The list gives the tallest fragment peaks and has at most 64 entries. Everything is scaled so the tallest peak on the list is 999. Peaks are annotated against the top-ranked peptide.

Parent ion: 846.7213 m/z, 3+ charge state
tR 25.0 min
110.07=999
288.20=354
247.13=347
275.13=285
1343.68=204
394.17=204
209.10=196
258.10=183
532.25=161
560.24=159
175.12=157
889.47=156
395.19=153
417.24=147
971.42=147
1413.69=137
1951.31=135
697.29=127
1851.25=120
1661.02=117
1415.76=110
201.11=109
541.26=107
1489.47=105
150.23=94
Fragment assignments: none
Putative peptide: unknown

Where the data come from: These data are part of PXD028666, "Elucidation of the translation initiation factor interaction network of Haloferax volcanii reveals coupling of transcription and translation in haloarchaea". This one is from Haloferax volcanii. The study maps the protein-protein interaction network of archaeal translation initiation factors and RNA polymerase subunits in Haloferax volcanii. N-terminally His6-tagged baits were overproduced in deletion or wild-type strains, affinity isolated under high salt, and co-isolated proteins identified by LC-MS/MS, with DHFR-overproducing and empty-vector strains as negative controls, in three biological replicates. Recorded for this sample: material: cytoplasmic extract, nickel affinity eluate; extract: His6-tag co-affinity isolation, tryptic digest. The proteins had been digested by trypsin. Instrument and fragmentation method: LTQ Orbitrap Velos, HCD.